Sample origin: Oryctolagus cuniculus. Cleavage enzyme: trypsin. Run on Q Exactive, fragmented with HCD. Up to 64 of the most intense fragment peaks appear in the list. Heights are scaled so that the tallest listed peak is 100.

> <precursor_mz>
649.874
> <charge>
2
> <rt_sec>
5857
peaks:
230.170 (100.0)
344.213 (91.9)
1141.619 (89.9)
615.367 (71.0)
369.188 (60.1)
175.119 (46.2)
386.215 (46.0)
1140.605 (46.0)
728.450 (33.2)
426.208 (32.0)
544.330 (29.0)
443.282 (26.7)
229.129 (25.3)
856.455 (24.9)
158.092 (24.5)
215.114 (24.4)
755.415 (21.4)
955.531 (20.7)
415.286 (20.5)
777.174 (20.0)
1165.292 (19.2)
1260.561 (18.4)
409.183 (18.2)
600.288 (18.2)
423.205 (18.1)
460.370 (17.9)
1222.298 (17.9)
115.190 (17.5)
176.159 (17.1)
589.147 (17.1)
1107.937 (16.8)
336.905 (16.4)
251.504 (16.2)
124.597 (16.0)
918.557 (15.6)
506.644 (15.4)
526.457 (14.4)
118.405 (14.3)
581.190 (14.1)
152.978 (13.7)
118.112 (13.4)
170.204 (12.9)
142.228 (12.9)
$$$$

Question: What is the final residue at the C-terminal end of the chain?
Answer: Residue: arginine (R).

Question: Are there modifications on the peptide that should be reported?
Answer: Yes. Modification list: a TMT 6/10/11-plex tag on the N-terminus.

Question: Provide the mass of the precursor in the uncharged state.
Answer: Neutral mass = 2 × (m/z − 1.00728) = 1297.733 Da.

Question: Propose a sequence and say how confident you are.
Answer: [TMT6plex]-NVTAIQGPGGR - very strong, 99%

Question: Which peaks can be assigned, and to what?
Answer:
175.119 y1
386.215 y4
755.415 y8
856.455 y9
955.531 y10
344.213 b1
443.282 b2
544.330 b3
615.367 b4
728.450 b5
158.092 y1-NH3
215.114 y2-NH3
369.188 y4-NH3
426.208 y5-NH3
415.286 a2
230.170 whole tag

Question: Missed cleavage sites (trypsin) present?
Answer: Missed sites: 0.

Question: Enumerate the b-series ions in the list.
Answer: b1, b2, b3, b4 and b5.

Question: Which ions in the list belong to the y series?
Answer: y1, y4, y8, y9 and y10.